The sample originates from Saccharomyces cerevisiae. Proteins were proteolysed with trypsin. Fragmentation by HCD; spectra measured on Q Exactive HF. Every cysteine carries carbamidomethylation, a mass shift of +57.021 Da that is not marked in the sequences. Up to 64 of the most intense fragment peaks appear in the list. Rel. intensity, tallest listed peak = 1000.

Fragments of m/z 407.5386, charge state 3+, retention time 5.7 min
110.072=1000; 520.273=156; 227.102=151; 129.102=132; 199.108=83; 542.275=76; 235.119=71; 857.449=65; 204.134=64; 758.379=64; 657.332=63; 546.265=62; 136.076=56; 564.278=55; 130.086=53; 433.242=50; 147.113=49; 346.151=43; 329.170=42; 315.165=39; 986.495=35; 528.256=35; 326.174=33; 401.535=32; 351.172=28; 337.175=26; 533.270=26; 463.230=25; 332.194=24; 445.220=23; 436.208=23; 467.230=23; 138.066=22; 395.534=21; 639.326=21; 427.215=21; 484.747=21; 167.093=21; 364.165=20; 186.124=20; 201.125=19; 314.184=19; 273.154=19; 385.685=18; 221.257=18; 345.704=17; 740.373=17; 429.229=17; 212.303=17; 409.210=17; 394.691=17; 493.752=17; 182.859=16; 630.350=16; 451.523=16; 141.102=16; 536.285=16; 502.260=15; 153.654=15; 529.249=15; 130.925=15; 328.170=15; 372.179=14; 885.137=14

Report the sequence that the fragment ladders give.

Precursor m/z = 407.5386, charge = 3+, neutral mass = 1219.594 Da.

y series, reading in from the C-terminus, initial value water plus a proton (19.018):
y1 147.113: +128.095 = K
y2 204.134: +57.021 = G
y3 332.194: +128.060 = Q
y4 433.242: +101.048 = T
y5 520.273: +87.031 = S
y6 657.332: +137.059 = H
y7 758.379: +101.047 = T
y8 857.449: +99.070 = V
y9 986.495: +129.046 = E
Last y ion to MH+: 234.11 = a gap, perhaps A + Y, or F + S, or H + P

In the b series, reading runs from the N-terminus and begins at a proton (1.007):
b2 235.119: +234.112 = a gap, perhaps A + Y, or F + S, or H + P
b3 364.165: +129.046 = E
b4 463.230: +99.065 = V
b5 564.278: +101.048 = T

That gives {234.112}EVTHSTQGK; these steps do not settle the rest.

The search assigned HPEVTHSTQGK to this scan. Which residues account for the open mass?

- HP: calculated 234.112, observed 234.112
Peptide mass: 1219.595 Da (calculated).

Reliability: 0.99
Assigned peaks: 110.07 Imm-H | 129.10 y1-H2O | 130.09 y1-NH3 | 147.11 y1 | 186.12 y2-H2O | 199.11 PE-CO internal | 201.13 VT internal | 204.13 y2 | 227.10 PE internal | 235.12 b2 | 314.18 y3-H2O | 315.17 y3-NH3 | 326.17 PEV internal | 329.17 y6^2 | 332.19 y3 | 346.15 b3-H2O | 351.17 b6^2 | 364.17 b3 | 385.69 b7-H2O^2 | 394.69 b7^2 | 401.54 prec-H2O^3 | 429.23 y8^2 | 433.24 y4 | 436.21 b8-H2O^2 | 463.23 b4 | 484.75 y9-H2O^2 | 493.75 y9^2 | 502.26 y5-H2O | 520.27 y5 | 533.27 y10-H2O^2 | 536.29 a5 | 542.28 y10^2 | 546.27 b5-H2O | 564.28 b5 | 639.33 y6-H2O | 657.33 y6 | 740.37 y7-H2O | 758.38 y7 | 857.45 y8 | 986.50 y9